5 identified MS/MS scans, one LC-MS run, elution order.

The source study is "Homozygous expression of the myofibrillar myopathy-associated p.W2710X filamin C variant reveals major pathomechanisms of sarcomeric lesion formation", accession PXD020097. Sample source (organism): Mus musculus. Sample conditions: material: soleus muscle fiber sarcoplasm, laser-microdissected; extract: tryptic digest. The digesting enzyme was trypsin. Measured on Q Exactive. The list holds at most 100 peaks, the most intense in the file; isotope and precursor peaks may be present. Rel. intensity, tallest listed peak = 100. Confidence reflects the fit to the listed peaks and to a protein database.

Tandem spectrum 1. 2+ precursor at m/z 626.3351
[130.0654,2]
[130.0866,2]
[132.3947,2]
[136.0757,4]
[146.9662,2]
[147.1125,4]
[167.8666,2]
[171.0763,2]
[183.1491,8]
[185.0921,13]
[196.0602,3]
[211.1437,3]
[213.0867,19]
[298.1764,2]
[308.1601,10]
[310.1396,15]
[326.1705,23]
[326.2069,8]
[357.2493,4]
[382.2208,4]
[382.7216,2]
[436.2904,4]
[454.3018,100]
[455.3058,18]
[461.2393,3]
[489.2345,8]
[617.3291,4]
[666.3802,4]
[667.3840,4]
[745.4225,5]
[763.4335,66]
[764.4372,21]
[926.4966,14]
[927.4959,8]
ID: DPIYPPDPPIK 99%
Intensity explained: 95%; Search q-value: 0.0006
Ions assigned: y1-17 at 130.09 | immonium Y at 136.08 | y1 at 147.11 | int(PI-28) at 183.15 | a2 at 185.09 | int(PI) at 211.14 | b2 at 213.09 | a3 at 298.18 | b3-18 at 308.16 | int(PPD) at 310.14 | b3 at 326.17 | y3 at 357.25 | y7^2+ at 382.22 | y7^2+ iso1 at 382.72 | y4-18 at 436.29 | y4 at 454.30 | y4 iso1 at 455.31 | a4 at 461.24 | b4 at 489.23 | prec-18^2+ at 617.33 | y6 at 666.38 | y6 iso1 at 667.38 | y7-18 at 745.42 | y7 at 763.43 | y7 iso1 at 764.44 | y8 at 926.50 | y8 iso1 at 927.50

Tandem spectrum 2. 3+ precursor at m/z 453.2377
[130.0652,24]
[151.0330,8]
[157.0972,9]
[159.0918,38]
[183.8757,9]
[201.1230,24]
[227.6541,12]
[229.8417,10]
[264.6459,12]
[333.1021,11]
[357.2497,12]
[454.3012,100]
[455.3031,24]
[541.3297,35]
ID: SSVDLEWSPPLK 90%
Intensity explained: 30%; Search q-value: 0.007
Ions assigned: immonium W at 159.09 | y4^2+ at 227.65 | y3 at 357.25 | y5 at 541.33

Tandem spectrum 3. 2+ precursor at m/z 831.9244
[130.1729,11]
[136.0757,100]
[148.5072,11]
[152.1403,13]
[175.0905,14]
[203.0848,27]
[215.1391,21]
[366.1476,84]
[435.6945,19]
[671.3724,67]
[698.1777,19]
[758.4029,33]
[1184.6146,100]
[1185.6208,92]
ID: AMYLPDTLSPADQLK 90%
Intensity explained: 88%; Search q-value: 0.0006
Ions assigned: immonium Y at 136.08 | a2 at 175.09 | b2 at 203.08 | int(TL) at 215.14 | b3 at 366.15 | y6 at 671.37 | y7 at 758.40 | y11 at 1184.61 | y11 iso1 at 1185.62

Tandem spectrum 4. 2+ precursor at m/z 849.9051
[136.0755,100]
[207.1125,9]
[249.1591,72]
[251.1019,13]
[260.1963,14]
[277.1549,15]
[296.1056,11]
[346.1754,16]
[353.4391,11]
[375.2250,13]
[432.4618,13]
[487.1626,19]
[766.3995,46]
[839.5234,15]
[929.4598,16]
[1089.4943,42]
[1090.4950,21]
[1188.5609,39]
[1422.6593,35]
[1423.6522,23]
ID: LYSFVC(cam)YYLDDLK 99%
Intensity explained: 89%; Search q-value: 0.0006
Ions assigned: immonium Y at 136.08 | a2 at 249.16 | int(YS) at 251.10 | y2 at 260.20 | b2 at 277.15 | b3-18 at 346.18 | y3 at 375.23 | int(C(cam)YY) at 487.16 | y6 at 766.40 | y7 at 929.46 | y8 at 1089.49 | y8 iso1 at 1090.50 | y9 at 1188.56 | y11 at 1422.66 | y11 iso1 at 1423.65

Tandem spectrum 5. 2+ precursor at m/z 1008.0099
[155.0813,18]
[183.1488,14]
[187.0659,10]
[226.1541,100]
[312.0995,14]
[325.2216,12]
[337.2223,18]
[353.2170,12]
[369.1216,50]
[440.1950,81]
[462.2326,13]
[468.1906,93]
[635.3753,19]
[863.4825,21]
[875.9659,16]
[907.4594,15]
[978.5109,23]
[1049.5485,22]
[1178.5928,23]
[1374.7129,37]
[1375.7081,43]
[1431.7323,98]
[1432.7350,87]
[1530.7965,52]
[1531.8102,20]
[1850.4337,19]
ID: C(cam)APGVVGPVEADIDFDIIK 90%
Intensity explained: 49%; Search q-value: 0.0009
Ions assigned: int(PGVV) at 353.22 | y5 at 635.38 | y7 at 863.48 | y8 at 978.51 | y9 at 1049.55 | y10 at 1178.59 | y12 at 1374.71 | y12 iso1 at 1375.71 | y13 at 1431.73 | y13 iso1 at 1432.74 | y14 at 1530.80 | y14 iso1 at 1531.81